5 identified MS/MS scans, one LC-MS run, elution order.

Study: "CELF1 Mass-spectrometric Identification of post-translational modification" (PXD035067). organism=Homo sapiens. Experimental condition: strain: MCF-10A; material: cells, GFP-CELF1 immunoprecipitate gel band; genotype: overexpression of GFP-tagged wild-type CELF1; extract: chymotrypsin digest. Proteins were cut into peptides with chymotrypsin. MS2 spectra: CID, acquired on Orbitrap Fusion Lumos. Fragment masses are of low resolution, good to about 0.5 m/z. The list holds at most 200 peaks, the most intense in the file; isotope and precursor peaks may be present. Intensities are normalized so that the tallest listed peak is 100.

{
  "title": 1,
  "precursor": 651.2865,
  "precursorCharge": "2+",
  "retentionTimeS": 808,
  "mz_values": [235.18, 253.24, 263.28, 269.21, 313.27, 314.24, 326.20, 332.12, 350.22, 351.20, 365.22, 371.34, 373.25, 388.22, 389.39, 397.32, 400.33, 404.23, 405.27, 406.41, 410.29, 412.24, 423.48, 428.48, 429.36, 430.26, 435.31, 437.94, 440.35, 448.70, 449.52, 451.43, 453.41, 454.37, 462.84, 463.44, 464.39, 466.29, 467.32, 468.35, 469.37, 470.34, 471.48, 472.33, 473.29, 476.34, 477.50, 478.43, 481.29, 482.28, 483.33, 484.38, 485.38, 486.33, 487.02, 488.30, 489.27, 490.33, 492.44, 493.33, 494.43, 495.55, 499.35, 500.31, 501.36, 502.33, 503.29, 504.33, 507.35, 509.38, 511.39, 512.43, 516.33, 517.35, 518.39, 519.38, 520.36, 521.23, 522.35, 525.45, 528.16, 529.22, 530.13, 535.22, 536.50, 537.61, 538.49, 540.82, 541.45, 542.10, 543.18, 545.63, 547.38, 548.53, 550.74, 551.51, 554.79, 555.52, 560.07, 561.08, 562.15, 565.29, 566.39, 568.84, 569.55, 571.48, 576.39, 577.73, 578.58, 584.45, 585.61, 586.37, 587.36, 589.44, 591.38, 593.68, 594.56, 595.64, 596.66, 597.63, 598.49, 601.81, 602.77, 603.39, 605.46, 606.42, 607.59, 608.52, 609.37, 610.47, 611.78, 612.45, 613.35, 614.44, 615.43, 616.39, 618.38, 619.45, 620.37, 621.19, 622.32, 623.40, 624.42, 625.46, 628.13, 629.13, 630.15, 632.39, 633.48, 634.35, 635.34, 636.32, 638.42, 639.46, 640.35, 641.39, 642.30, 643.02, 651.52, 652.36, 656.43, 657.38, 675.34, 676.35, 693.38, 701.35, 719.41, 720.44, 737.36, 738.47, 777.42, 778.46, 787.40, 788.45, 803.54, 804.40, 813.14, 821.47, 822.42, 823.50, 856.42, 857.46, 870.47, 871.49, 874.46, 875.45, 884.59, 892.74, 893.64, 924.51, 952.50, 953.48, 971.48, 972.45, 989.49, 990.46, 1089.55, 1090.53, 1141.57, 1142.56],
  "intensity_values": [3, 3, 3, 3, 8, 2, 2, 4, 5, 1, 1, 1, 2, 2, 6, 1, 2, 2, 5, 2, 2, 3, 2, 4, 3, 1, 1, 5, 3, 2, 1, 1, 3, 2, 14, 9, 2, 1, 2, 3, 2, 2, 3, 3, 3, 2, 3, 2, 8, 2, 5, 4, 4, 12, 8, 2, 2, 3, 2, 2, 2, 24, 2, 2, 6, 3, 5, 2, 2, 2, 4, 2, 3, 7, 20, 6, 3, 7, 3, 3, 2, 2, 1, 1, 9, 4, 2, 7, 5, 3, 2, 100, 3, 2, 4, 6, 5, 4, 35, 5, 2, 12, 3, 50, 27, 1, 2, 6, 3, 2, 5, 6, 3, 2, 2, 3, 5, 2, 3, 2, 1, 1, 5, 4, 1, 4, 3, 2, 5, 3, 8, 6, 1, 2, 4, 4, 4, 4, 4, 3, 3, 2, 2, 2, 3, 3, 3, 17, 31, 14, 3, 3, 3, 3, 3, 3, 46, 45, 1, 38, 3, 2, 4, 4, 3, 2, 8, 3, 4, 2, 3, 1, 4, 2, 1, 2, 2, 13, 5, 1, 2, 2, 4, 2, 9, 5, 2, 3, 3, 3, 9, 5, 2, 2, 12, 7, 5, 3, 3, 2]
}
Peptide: PDHMKQHDFF (prob. 0.99)
Modifications: none
Explained intensity: 35%
Order taken from the database: P1-D2
Identified fragments:
545.63,y8^2+
568.84,b9^2+
642.30,precursor-H2O^2+
495.55,b8^2+
821.47,y6
989.49,b8
565.29,y4
486.33,b8-H2O^2+
952.50,y7
874.46,b7
536.50,y8-H2O^2+
313.27,y2
719.41,b6-H2O
481.29,b4
990.46,b8 13C
953.48,y7 13C
822.42,y6 13C
1089.55,y8
350.22,b3
609.37,b5
875.45,b7 13C
676.35,y5-NH3
737.36,b6
675.34,y5-H2O
693.38,y5
566.39,y4 13C
1090.53,y8 13C
971.48,b8-H2O
482.28,b4 13C
738.47,b6 13C
351.20,b3 13C

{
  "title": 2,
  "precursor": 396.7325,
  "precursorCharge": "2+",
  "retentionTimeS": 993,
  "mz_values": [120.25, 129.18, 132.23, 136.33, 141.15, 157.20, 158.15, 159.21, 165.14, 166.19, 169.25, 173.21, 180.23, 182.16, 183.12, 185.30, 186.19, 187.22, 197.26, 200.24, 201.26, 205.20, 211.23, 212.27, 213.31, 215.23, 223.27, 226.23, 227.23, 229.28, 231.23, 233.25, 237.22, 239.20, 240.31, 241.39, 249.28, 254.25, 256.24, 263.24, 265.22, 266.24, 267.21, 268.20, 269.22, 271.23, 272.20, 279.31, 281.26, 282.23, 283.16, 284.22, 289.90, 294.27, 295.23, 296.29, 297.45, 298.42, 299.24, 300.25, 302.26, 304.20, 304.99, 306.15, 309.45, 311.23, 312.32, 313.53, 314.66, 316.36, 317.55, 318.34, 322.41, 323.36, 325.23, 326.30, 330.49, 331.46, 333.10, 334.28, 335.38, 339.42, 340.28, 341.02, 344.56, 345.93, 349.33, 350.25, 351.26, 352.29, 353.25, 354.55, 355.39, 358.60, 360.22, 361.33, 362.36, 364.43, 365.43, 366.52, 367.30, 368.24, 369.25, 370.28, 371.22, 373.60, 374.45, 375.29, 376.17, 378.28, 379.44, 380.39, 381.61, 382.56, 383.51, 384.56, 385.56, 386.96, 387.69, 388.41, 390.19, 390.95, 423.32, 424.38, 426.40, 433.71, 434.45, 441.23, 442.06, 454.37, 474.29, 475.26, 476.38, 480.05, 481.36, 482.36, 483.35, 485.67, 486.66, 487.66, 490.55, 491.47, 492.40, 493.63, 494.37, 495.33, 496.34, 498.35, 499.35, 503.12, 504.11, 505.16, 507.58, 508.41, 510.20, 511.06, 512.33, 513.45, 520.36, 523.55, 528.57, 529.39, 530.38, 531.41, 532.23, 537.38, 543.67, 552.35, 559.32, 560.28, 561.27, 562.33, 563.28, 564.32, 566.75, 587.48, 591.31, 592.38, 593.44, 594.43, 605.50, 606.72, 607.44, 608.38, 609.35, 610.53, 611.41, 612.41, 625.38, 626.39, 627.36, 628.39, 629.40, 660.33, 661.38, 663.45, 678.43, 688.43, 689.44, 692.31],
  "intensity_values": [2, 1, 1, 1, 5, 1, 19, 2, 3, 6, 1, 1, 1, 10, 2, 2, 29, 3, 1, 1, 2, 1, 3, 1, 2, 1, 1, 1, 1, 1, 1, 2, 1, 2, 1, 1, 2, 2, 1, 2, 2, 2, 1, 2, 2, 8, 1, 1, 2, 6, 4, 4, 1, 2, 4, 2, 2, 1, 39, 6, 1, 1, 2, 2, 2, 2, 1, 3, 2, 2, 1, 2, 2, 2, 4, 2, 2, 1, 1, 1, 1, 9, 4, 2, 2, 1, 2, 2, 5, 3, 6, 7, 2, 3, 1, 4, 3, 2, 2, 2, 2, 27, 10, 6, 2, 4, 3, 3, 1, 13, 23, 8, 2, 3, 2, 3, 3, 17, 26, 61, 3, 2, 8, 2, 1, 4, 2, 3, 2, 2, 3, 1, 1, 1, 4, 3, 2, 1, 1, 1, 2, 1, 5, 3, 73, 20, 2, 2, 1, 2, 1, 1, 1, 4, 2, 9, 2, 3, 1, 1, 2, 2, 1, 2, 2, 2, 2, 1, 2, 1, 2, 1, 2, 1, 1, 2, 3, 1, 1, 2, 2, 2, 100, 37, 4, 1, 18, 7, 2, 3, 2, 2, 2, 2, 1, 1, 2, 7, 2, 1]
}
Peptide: NALAKIY (prob. 0.98)
Modifications: none
Explained intensity: 44%
Order taken from the database: none
Identified fragments:
607.44,y5
494.37,y4
299.24,b3
608.38,y5 13C
186.19,b2
387.69,precursor-H2O^2+
495.33,y4 13C
158.15,a2
611.41,b6
182.16,y1
271.23,a3
423.32,y3
612.41,b6 13C
282.23,b3-NH3
353.25,b4-NH3
481.36,b5-NH3
295.23,y2
678.43,y6
498.35,b5
594.43,b6-NH3
281.26,b3-H2O
424.38,y3 13C

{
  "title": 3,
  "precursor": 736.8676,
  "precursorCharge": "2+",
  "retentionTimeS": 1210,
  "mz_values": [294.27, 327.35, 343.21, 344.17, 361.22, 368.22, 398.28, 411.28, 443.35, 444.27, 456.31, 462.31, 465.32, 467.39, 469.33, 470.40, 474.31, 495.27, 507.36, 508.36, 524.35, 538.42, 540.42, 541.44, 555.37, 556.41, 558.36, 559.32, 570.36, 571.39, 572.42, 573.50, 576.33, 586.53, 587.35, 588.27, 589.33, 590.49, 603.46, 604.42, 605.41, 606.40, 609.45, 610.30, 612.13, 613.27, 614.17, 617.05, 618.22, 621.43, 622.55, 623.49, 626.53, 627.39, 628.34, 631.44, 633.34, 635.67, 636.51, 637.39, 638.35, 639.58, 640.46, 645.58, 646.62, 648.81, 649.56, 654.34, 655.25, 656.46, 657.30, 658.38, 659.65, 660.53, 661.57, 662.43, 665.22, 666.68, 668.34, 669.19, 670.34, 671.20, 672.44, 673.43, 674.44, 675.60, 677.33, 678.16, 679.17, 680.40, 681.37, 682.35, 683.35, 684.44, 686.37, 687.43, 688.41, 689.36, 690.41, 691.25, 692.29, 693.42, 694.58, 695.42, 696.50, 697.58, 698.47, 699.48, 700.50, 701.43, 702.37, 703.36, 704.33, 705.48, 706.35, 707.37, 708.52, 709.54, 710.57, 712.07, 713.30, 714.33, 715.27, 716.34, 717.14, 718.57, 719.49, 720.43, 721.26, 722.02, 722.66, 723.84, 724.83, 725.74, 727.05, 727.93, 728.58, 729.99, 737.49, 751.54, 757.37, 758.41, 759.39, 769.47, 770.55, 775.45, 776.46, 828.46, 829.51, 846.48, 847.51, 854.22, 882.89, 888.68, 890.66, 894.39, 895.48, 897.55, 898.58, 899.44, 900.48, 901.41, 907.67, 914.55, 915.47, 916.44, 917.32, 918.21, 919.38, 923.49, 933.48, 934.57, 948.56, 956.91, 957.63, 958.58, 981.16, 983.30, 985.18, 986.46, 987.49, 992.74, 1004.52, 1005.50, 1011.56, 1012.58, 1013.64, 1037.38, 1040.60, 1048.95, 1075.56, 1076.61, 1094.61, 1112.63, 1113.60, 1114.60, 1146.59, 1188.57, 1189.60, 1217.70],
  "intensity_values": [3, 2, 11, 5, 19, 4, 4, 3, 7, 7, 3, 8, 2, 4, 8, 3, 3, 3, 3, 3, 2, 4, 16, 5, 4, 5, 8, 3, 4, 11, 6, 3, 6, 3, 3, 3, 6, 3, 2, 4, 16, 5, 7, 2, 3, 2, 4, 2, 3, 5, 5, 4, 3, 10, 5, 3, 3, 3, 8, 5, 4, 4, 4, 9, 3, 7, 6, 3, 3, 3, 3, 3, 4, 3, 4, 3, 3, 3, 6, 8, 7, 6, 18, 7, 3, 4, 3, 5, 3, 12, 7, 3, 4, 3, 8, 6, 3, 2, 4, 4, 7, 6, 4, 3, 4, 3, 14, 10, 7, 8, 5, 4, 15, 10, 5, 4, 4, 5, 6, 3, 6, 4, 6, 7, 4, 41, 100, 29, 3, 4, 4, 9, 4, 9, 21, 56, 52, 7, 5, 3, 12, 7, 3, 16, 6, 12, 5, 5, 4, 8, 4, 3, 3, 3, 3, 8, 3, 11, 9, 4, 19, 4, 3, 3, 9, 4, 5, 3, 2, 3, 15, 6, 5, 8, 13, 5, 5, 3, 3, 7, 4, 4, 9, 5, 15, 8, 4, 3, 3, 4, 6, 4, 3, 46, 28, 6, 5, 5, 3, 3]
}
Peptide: AALAAAASAAQNTPSGT (prob. 0.99)
Modifications: none
Explained intensity: 31%
Order taken from the database: A1-A4, P14-T17
Identified fragments:
727.93,precursor-H2O^2+
1112.63,b13
1113.60,b13 13C
361.22,y4
769.47,b10
540.42,b7
933.48,y10
704.33,y7
1011.56,b12
698.47,b9
680.40,b9-H2O
757.37,y8-H2O
775.45,y8
343.21,y4-H2O
897.55,b11
627.39,b8
915.47,y10-H2O
1004.52,y11
686.37,y7-H2O
1012.58,b12 13C
462.31,y5
469.33,b6
846.48,y9
934.57,y10 13C
770.55,b10 13C
576.33,y6
1075.56,y12
828.46,y9-H2O
776.46,y8 13C
1146.59,y13
541.44,b7 13C
628.34,b8 13C
1005.50,y11 13C
847.51,y9 13C
398.28,b5
1076.61,y12 13C
1094.61,b13-H2O
470.40,b6 13C
327.35,b4

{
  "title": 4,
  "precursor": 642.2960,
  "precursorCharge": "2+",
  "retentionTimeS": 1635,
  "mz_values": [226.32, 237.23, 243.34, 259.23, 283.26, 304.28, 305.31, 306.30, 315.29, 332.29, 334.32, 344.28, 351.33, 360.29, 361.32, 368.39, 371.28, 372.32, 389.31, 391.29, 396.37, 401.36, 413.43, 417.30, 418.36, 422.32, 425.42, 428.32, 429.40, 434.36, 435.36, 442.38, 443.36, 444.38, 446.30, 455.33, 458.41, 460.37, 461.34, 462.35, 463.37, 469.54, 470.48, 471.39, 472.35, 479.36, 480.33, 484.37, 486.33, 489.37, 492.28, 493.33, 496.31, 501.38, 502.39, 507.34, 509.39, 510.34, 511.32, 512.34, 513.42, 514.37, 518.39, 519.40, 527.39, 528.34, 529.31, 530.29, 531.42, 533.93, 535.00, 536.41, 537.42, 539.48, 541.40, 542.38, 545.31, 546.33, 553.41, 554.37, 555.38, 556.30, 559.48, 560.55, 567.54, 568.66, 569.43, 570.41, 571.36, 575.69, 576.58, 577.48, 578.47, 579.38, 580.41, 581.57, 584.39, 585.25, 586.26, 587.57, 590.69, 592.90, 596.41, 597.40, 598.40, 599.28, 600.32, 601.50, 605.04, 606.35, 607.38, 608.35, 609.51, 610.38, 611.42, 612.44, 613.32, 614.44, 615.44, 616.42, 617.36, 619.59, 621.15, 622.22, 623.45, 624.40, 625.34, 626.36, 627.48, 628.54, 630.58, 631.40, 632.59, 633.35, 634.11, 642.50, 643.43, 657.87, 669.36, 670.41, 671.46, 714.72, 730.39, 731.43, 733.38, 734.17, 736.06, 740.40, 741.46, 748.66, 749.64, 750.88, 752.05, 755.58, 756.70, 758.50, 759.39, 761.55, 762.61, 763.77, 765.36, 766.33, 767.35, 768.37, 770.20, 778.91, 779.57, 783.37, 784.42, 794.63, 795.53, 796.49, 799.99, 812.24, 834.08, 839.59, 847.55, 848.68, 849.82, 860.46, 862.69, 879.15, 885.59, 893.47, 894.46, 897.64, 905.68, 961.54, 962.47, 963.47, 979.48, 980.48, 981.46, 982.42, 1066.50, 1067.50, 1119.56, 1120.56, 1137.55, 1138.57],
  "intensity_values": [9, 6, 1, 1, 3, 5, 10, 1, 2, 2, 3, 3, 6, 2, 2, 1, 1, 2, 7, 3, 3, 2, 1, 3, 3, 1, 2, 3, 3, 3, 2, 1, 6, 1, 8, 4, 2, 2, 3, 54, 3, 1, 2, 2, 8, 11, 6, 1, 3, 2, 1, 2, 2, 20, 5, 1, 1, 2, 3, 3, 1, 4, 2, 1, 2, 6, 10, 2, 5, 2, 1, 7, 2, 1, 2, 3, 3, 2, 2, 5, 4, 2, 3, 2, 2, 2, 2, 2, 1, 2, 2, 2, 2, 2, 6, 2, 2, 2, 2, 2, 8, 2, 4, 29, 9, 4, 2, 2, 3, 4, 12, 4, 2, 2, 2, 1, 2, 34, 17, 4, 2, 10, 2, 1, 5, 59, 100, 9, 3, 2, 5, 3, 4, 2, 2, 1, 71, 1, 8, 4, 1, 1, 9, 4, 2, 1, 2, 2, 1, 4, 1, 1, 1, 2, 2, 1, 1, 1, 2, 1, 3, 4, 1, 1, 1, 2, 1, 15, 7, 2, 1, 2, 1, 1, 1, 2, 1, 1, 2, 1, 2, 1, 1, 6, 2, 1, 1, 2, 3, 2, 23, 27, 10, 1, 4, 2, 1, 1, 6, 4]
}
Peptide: GFVSYDNPVSAQ (prob. 0.99)
Modifications: none
Explained intensity: 22%
Order taken from the database: G1-V3, P8-V9
Identified fragments:
597.40,y6-H2O
980.48,y9
979.48,b9
501.38,y5
783.37,b7
305.31,y3
981.46,y9 13C
730.39,y7
598.40,y6-H2O 13C
669.36,b6
784.42,b7 13C
1137.55,b11
893.47,y8
554.37,b5
304.28,b3
502.39,y5 13C
731.43,y7 13C
766.33,b7-NH3
1066.50,b10
1138.57,b11 13C
670.41,b6 13C
391.29,b4
765.36,b7-H2O
894.46,y8 13C
1067.50,b10 13C
767.35,b7-NH3 13C

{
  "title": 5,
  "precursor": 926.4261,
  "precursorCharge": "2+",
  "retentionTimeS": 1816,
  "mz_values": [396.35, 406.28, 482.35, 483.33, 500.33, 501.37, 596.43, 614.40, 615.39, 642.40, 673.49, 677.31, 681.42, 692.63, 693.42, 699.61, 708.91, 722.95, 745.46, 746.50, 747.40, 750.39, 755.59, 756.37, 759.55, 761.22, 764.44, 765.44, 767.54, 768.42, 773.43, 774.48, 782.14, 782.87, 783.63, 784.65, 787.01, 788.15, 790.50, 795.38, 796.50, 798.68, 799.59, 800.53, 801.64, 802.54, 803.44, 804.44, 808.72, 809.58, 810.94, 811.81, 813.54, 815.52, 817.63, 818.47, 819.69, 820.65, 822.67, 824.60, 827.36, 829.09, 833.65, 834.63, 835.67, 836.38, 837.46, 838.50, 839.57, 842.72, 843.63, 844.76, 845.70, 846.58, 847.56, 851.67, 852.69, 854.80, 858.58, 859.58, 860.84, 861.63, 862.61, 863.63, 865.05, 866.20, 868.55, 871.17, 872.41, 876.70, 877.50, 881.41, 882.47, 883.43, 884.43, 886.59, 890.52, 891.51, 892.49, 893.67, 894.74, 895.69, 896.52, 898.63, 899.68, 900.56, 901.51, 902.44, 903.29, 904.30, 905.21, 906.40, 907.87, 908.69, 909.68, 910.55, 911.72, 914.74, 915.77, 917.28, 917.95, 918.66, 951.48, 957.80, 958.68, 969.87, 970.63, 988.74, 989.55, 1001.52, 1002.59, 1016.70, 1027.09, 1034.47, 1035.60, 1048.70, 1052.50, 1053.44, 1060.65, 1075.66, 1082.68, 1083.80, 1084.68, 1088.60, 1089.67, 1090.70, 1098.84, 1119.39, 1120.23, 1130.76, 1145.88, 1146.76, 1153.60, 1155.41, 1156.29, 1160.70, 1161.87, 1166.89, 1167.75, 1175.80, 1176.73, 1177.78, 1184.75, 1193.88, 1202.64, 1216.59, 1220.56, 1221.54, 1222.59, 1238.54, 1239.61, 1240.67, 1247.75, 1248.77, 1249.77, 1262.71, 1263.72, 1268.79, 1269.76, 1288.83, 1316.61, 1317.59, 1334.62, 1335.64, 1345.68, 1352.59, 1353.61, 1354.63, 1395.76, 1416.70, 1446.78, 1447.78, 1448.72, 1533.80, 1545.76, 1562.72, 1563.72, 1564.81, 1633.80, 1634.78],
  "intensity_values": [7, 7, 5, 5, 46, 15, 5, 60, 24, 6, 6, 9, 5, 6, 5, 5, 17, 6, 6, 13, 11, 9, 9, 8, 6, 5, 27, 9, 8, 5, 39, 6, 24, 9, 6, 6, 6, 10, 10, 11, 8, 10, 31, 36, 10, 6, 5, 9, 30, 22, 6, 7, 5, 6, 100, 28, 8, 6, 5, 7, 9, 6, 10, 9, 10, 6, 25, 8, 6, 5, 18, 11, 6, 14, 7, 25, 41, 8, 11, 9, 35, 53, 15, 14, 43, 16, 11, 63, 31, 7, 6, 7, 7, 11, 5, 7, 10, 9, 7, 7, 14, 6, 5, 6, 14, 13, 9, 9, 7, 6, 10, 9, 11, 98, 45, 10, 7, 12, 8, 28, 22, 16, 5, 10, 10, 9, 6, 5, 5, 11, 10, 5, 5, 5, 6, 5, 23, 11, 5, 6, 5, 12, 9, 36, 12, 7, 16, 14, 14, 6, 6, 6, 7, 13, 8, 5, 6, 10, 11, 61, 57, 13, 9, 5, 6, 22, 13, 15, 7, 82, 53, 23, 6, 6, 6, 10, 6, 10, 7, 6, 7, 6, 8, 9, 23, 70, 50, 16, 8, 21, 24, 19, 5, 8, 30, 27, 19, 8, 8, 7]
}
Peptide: SSGSSPSSSSSNSVNPIASL (prob. 0.99)
Modifications: none
Explained intensity: 30%
Order taken from the database: S1-S4, P6-S7, S11-N12, S13-V14, P16-I17, S19-L20
Identified fragments:
1238.54,b14
1352.59,b15
1175.80,y12
614.40,y6
1176.73,y12 13C
1239.61,b14 13C
1353.61,b15 13C
500.33,y5
800.53,y8
1088.60,y11
1562.72,b17
764.44,b9
615.39,y6 13C
1446.78,y15
1052.50,b12
1563.72,b17 13C
1447.78,y15 13C
501.37,y5 13C
1221.54,b14-NH3
1220.56,b14-H2O
1089.67,y11 13C
1053.44,b12 13C
1001.52,y10
801.64,y8 13C
1262.71,y13
765.44,b9 13C
677.31,b8
1633.80,b18
1533.80,y16
1334.62,b15-H2O
1222.59,b14-NH3 13C
406.28,b5
1634.78,b18 13C
1263.72,y13 13C
1034.47,b12-H2O
596.43,y6-H2O
482.35,y5-H2O